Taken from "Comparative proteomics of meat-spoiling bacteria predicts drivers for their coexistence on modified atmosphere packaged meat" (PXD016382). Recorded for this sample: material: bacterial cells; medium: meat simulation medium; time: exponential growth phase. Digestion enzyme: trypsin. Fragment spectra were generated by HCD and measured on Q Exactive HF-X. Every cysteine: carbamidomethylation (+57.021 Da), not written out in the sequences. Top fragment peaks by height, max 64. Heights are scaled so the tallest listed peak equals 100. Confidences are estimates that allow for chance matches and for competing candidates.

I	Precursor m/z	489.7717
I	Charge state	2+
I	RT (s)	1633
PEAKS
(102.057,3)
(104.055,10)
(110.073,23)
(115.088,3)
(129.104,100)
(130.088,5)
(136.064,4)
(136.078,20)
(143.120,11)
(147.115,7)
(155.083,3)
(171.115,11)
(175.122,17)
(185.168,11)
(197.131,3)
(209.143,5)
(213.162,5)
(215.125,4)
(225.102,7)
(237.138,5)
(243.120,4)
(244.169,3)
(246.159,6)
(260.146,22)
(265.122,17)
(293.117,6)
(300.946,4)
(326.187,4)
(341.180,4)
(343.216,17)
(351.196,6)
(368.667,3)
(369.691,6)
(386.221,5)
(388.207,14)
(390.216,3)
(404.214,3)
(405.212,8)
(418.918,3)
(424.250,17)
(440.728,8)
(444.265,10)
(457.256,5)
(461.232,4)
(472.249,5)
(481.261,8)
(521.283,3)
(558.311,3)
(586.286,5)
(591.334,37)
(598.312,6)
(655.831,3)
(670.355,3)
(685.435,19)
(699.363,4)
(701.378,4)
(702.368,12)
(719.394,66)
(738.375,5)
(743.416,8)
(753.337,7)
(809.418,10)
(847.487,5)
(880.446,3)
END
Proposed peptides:
1) MKQFTPAR, very strong, 99%
Modified residues: none
Precursor mass error: +17.5 ppm
Intensity explained: 39%
Bond coverage: 7 of 7
Neutral mass: 977.529 Da
Peaks accounted for: 175.122 -> y1, 246.159 -> y2, 343.216 -> y3, 444.265 -> y4, 591.334 -> y5, 719.394 -> y6, 847.487 -> y7, 424.250 -> y7++, 260.146 -> b2, 388.207 -> b3, 326.187 -> y3-NH3, 701.378 -> y6-H2O, 702.368 -> y6-NH3, 351.196 -> y6-H2O++, 243.120 -> b2-NH3, 481.261 -> prec-NH3++, 104.055 -> M immonium